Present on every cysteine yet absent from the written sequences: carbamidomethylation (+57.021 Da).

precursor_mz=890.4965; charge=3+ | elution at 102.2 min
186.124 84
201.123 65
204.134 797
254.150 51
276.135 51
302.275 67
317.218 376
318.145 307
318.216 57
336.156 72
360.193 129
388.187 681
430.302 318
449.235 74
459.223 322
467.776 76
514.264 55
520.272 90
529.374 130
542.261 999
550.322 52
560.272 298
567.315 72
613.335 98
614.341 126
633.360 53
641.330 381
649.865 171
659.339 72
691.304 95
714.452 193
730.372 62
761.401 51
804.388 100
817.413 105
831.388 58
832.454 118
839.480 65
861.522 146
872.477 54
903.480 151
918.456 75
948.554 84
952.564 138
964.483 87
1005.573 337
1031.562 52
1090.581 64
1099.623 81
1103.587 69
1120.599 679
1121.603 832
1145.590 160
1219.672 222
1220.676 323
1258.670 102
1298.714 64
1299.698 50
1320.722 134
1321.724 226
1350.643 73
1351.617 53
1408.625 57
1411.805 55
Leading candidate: RVQLSGPTLFQAIINQAAQIANSTK [99%]
PTMs: none
Formula: C117H197N35O36
Calculated mass: 2668.4660 Da
Intensity explained: 15%
Backbone bonds with an ion: 14 of 24
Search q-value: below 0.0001
Species: Ectocarpus siliculosus
Peak labels:
186.124 84 ?
201.123 65 ?
204.134 797 ?
254.150 51 ?
276.135 51 ?
302.275 67 ?
317.218 376 ?
318.145 307 ?
318.216 57 ?
336.156 72 ?
360.193 129 ?
388.187 681 ?
430.302 318 ?
449.235 74 y4
459.223 322 ?
467.776 76 b9-H2O 2+
514.264 55 ?
520.272 90 y5
529.374 130 ?
542.261 999 ?
550.322 52 b10 2+
560.272 298 ?
567.315 72 b5-NH3
613.335 98 ?
614.341 126 b11 2+
633.360 53 y6
641.330 381 ?
649.865 171 b12 2+
659.339 72 ?
691.304 95 ?
714.452 193 ?
730.372 62 ?
761.401 51 y7
804.388 100 ?
817.413 105 ?
831.388 58 ?
832.454 118 y8
839.480 65 b8
861.522 146 ?
872.477 54 ?
903.480 151 y9
918.456 75 ?
948.554 84 ?
952.564 138 b9
964.483 87 ?
1005.573 337 ?
1031.562 52 y10
1090.581 64 ?
1099.623 81 b10
1103.587 69 ?
1120.599 679 ?
1121.603 832 ?
1145.590 160 y11
1219.672 222 ?
1220.676 323 ?
1258.670 102 y12
1298.714 64 b12
1299.698 50 ?
1320.722 134 ?
1321.724 226 ?
1350.643 73 ?
1351.617 53 ?
1408.625 57 ?
1411.805 55 b13

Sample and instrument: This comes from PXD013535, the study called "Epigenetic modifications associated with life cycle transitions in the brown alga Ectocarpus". The sample material stems from Ectocarpus siliculosus. The study surveys histone post-translational modifications in the brown alga Ectocarpus by mass spectrometry of gel-purified histones. It combines this census with ChIP-seq and RNA-seq of sporophyte and gametophyte generations to relate histone marks to generation-biased gene expression. The deposited runs are identification runs. The sample was digested using trypsin. The spectra come from Q Exactive HF-X, and fragmentation was by HCD.